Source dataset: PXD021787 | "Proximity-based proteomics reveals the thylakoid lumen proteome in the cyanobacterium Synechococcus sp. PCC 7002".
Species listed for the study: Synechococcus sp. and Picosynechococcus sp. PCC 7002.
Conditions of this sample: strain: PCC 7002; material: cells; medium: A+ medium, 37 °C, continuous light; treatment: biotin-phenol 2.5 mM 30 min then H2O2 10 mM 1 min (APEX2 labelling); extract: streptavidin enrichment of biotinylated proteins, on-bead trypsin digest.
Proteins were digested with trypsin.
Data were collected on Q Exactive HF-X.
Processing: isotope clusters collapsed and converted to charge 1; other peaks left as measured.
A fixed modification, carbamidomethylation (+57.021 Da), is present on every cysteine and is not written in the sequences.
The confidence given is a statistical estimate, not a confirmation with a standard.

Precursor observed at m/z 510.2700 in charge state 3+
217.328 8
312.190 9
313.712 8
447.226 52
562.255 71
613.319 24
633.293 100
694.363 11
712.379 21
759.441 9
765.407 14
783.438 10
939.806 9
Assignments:
mz,ion
447.226,y4
562.255,y5
633.293,y6
312.190,b3
613.319,b6
712.379,b7
783.438,b8
694.363,b7-H2O
765.407,b8-H2O
Leading candidate: TPLTEAVALADSQGR
Confidence: 99%
Competing matches: nothing close
Modified residues: none; Formula: C64H109N19O24; Error: -0.7 ppm; Matched intensity: 90%; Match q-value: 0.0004; Protein: C-phycocyanin subunit alpha (cpcA, P03943); Order taken from the database: T1-L3, T4-A6, S12-R15